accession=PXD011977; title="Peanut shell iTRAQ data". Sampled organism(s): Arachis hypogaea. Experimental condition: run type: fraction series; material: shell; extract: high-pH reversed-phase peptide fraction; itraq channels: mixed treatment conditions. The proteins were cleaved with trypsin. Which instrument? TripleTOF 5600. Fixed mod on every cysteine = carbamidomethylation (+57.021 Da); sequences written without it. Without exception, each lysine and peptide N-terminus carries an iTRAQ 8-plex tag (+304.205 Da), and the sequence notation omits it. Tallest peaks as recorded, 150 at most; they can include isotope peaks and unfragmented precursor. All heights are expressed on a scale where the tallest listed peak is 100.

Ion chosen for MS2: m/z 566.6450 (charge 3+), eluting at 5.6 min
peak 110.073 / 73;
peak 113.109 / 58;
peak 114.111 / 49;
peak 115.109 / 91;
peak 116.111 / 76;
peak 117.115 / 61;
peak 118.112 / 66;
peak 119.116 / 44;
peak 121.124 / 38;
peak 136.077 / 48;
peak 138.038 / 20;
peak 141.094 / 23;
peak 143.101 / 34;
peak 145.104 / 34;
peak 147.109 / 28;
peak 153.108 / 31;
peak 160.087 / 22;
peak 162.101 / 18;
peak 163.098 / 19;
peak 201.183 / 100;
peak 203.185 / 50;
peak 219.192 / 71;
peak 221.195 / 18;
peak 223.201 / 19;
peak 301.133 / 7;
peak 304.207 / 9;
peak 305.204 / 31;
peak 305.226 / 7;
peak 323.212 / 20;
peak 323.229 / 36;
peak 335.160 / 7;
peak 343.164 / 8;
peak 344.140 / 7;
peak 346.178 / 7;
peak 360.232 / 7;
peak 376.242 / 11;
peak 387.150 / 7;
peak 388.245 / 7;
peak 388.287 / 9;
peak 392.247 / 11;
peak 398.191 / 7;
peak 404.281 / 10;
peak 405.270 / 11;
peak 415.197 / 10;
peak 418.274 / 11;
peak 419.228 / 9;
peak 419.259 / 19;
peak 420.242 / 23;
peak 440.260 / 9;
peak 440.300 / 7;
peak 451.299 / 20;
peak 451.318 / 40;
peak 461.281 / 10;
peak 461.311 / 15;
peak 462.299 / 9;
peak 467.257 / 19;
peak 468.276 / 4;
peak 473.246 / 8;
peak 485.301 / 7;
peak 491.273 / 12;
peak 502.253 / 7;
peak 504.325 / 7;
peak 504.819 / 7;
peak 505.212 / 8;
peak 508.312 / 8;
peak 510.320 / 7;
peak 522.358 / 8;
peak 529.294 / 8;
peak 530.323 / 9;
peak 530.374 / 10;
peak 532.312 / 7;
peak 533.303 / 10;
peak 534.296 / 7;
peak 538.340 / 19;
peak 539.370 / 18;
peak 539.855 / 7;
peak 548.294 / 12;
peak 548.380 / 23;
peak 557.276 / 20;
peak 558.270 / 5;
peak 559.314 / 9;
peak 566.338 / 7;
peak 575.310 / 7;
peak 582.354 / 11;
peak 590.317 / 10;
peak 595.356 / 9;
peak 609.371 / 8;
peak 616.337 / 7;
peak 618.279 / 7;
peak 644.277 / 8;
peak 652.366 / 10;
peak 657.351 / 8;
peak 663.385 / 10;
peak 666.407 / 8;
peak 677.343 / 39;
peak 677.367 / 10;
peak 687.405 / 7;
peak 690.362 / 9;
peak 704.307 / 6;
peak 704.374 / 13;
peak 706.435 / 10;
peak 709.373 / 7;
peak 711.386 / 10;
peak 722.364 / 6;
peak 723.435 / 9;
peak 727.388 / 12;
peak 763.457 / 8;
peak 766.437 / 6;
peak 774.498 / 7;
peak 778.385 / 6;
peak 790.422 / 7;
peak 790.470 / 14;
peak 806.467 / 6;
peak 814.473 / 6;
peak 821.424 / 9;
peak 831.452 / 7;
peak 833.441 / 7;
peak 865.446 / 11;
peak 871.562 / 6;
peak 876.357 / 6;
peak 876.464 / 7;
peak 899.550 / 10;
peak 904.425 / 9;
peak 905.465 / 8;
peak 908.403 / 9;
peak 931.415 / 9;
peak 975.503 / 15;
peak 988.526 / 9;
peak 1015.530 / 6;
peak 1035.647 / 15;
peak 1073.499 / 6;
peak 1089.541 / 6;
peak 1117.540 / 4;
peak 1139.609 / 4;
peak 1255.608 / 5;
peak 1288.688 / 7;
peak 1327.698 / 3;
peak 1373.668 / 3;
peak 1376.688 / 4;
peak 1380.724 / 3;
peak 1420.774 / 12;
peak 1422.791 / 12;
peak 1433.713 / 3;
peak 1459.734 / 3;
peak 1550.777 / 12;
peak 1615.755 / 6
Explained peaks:
451.32  y1
538.34  y2
666.41  y4
723.44  y5
419.26  b1
548.29  b2
677.34  b3
790.42  b4
975.50  b6
1089.54  b8
113.11  tag reporter
114.11  tag reporter
115.11  tag reporter
116.11  tag reporter
117.12  tag reporter
118.11  tag reporter
119.12  tag reporter
First choice: NEELNAGGASK
P(correct): 90%
Close rivals: none found
Mods: only the fixed ones
Formula: C57[13C]14H120N20[15N]2O25
Monoisotopic mass: 1696.9205 Da
Precursor error: -4.3 ppm
Backbone bonds with an ion: 9 of 10
Measured neutral mass: 1696.913 Da
Residues the ladder does not order: N5-A6